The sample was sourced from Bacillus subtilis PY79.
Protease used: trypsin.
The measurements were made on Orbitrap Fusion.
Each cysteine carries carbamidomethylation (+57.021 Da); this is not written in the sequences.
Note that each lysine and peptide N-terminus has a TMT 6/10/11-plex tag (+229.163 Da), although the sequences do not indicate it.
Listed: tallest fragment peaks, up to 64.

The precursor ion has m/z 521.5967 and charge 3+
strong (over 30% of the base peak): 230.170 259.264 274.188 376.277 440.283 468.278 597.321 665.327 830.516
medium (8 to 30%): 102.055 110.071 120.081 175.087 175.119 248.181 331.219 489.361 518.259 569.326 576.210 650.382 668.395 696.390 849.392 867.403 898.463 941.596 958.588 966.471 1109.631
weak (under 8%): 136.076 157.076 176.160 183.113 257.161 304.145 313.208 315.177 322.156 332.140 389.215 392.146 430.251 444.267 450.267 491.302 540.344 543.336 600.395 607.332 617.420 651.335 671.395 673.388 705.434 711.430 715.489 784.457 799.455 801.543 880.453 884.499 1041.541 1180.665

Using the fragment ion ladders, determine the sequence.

The 3+ precursor ion, m/z 521.5967, has neutral mass 1561.768 Da.

y ladder from the C-terminus, baseline water + proton = 19.018:
y1 175.119: +156.101 = R
y2 274.188: +99.069 = V
y3 389.215: +115.027 = D
y4 518.259: +129.044 = E
y5 665.327: +147.068 = F
y ion 867.403: +202.076 = tentatively A + M, or D + S, or T + T, order unknown
y ion 966.471: +99.068 = V
From the last y ion up to MH+: 596.30 = residues left unassigned

b series (read from the N-terminus; start 1.007, a proton):
b1 331.219: +330.212 = T with the terminal +229.16
b2 468.278: +137.059 = H
b3 597.321: +129.043 = E
b4 696.390: +99.069 = V
b ion 898.463: +202.073 = tentatively A + M, or D + S, order unknown

What the steps support is THEV[202.073]FEDVR; they leave the rest open.

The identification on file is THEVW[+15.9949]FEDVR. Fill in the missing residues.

W[+15.9949] weighs 202.074, for the gap of 202.073.
Calculated mass 1561.773 Da; observed 1561.768 Da.

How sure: 0.90
Peak labels:
102.055 → imm E
110.071 → imm H
120.081 → imm F
175.119 → y1
230.170 → cleaved tag
257.161 → y2-NH3
274.188 → y2
331.219 → b1
389.215 → y3
392.146 → internal-FED
440.283 → a2
450.267 → b2-H2O
468.278 → b2
518.259 → y4
569.326 → a3
597.321 → b3
665.327 → y5
668.395 → a4
696.390 → b4
849.392 → y6-H2O
867.403 → y6
880.453 → b5-H2O
898.463 → b5
966.471 → y7